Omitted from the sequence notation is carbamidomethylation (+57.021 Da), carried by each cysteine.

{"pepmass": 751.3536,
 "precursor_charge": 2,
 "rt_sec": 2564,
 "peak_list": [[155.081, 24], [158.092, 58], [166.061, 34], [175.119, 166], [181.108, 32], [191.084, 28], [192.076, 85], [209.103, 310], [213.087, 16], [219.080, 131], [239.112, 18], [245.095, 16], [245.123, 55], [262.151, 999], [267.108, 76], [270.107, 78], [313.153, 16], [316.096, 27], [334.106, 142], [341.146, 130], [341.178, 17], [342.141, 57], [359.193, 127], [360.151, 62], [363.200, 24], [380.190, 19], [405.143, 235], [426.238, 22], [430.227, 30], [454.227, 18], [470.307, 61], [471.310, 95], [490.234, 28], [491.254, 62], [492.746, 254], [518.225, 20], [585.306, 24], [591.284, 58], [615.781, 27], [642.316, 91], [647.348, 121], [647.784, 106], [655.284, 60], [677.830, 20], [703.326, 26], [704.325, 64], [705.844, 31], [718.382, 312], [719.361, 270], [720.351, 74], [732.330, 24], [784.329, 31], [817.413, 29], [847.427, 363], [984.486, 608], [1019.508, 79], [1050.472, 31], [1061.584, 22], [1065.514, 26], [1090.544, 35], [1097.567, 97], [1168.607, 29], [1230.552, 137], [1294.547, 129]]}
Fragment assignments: y1 at 175.119; y2 at 262.151; y3 at 363.200; y4 at 491.254; y6 at 647.348; y7 at 718.382; y8 at 847.427; y9 at 984.486; y9++ at 492.746; y10 at 1097.567; y11 at 1168.607; y12++ at 642.316; y13++ at 677.830; b2 at 219.080; b3 at 334.106; b4 at 405.143; b5 at 518.225; b6 at 655.284; b7 at 784.329; y1-NH3 at 158.092; y2-NH3 at 245.123; b2-CH4SO at 155.081; b3-CH4SO at 270.107; b3-H2O at 316.096; b4-CH4SO at 341.146; b5-CH4SO at 454.227; b6-CH4SO at 591.284; a2 at 191.084; a5 at 490.234; parent-CH4SO++ at 719.361; int(HE-CO) at 239.112; int(HE) at 267.108; int(IHE) at 380.190
Likeliest peptide: M(+15.99)ADAIHEAGVQTSR
ID confidence: confident
Also possible: -
PTMs: oxidation on M1
Bond coverage: 12 of 13
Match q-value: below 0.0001
Protein's organism: Ruegeria pomeroyi
Order not shown by the fragments: G9-V10

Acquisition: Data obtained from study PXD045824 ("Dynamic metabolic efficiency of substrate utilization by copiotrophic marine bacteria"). The study's record names Alteromonas macleodii and Ruegeria pomeroyi DSS-3. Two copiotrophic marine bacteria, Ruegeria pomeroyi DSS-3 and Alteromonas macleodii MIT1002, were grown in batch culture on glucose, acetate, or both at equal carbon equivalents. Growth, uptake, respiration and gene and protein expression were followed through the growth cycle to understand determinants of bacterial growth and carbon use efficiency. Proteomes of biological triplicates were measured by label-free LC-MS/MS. The sample: strain: DSS-3; material: cells; medium: acetate. Digestion: trypsin. Instrument of acquisition: Orbitrap Fusion.